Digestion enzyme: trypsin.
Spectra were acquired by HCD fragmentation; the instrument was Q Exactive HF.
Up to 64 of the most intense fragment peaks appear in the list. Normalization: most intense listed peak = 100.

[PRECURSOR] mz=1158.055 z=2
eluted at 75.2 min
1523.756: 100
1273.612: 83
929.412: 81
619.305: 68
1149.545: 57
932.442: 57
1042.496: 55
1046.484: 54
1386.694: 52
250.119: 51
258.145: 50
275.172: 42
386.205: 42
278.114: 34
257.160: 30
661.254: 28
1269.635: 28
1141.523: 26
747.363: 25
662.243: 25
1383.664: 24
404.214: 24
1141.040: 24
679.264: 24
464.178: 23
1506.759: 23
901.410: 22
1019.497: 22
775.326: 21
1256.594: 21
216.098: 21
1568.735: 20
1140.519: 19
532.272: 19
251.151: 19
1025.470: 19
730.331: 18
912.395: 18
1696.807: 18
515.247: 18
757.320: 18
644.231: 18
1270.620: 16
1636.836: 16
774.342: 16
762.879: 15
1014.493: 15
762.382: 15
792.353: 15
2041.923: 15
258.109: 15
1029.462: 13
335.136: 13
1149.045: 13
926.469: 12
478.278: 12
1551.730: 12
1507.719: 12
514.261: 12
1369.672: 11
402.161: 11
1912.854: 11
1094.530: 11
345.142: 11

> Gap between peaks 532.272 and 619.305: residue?
The peaks are 87.033 apart, matching serine (S) with residue mass 87.032.

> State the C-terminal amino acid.
Lysine, i.e. K.

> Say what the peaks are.
  275.17 y2 +QK
  404.21 y3 +E
  532.27 y4 +Q
  619.31 y5 +S
  747.36 y6 +Q
  932.44 y8 +GQ
  1046.48 y9 +N
  1273.61 y11 +NI
  1386.69 y12 +I
  1523.76 y13 +H
  762.38 y13^2
  1636.84 y14 +I
  926.47 y16^2 +NT
  1019.50 y18^2 +GE
  278.11 b2 +NY
  335.14 b3 +G
  464.18 b4 +E
  679.26 b6 +NT
  792.35 b7 +I
  929.41 b8 +H
  1042.50 b9 +I
  1383.66 b12 +NIN
  1568.74 b14 +GQ
  1696.81 b15 +Q
  257.16 y2-H2O
  258.15 y2-NH3
  386.21 y3-H2O
  514.26 y4-H2O
  515.25 y4-NH3
  730.33 y6-NH3
  1029.46 y9-NH3
  1256.59 y11-NH3
  1369.67 y12-NH3
  661.25 b6-H2O
  662.24 b6-NH3
  774.34 b7-H2O
  775.33 b7-NH3
  1025.47 b9-NH3
  1551.73 b14-NH3
  250.12 a2
  901.41 a8
  1149.05 prec-H2O^2
  1149.55 prec-NH3^2
  216.10 internal NT
  251.15 internal IH
  258.11 internal QE
  345.14 internal ENT
  402.16 internal GENT
  478.28 internal IHIN
  762.88 y13^2 isotope

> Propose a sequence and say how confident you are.
NYGENTIHININGQQSQEQK [99%]